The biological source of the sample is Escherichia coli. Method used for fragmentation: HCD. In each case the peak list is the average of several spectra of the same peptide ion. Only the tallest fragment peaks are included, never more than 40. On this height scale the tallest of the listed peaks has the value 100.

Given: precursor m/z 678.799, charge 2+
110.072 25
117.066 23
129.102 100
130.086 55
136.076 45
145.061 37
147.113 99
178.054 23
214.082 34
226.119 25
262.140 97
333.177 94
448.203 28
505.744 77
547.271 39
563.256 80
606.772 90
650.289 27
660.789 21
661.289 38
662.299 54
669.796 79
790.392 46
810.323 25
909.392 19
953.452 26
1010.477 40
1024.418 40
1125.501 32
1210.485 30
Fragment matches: 147.11 is y1+, 262.14 is y2+, 333.18 is y3+, 448.20 is y4+, 547.27 is y5+, 662.30 is y6+, 790.39 is y7+, 953.45 is y8+, 1010.48 is y9+, 505.74 is y9++, 1125.50 is y10+, 563.26 is y10++, 606.77 is y11++, 650.29 is y12++, 145.06 is b2+, 810.32 is b8+, 909.39 is b9+, 1024.42 is b10+, 1210.49 is b12+, 129.10 is y1-H2O+, 130.09 is y1-NH3+, 214.08 is b3-H2O+, 117.07 is a2+, 669.80 is precursor-H2O++, 136.08 is immonium Y
Likeliest peptide: GSSDGYKDVDADK, 99%
Molecular formula: C55H85N15O25; Matched intensity: 91%